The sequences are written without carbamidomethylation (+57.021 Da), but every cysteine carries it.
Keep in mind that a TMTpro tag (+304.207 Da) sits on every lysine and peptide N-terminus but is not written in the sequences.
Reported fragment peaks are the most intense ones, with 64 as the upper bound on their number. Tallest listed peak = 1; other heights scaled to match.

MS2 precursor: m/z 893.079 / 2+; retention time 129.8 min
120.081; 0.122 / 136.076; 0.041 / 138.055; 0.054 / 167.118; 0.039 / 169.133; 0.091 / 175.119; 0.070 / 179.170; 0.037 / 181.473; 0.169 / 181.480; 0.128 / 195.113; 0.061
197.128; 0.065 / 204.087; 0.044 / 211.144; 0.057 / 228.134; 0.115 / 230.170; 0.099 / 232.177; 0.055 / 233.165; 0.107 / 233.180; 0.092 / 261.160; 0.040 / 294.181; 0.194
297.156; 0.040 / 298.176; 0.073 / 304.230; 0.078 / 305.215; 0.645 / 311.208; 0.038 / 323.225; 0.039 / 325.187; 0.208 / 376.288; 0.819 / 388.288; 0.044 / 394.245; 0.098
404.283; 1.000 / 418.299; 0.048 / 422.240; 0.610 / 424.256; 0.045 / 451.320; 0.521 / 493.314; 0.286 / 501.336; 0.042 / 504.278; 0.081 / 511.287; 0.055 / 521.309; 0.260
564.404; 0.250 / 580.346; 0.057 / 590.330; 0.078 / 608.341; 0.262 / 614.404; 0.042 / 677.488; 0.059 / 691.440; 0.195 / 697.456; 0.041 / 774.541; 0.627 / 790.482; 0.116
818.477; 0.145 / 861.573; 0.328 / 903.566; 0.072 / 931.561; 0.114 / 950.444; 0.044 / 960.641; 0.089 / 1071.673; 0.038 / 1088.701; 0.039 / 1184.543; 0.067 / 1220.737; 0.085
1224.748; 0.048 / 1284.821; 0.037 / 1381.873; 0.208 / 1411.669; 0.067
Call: VPPVQVSPLIK - secure, 99%
Molecular formula: C72[13C]14H147N15[15N]4O20
Observed mass: 1784.143 Da
Residues whose order the peaks leave open: P3-V4
Fragment ions:
y1	451.320
y2	564.404
y3	677.488
y4	774.541
y5	861.573
y6	960.641
y7	1088.701
y9	1284.821
y10	1381.873
y10++	691.440
b1	404.283
b2	501.336
b4	697.456
y7-NH3	1071.673
a1	376.288
int PP-CO	167.118
int PV-CO	169.133
int PP	195.113
int PV	197.128
int PL	211.144
int VQ	228.134
int PPV	294.181
int SPL	298.176
int PVQ	325.187
int PPVQ	422.240
int PVQV	424.256
int PVQVS	511.287
int PPVQV	521.309
int PPVQVS	608.341
tag ion	305.215

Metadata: Species listed for the study: Homo sapiens and Mus musculus. Recorded for this sample: run type: fraction series; material: hippocampus; tmt channels: wild type and Crbn knockout mice (4 each); fraction: 7. Digestion was done with trypsin. Instrument: Orbitrap Eclipse, HCD.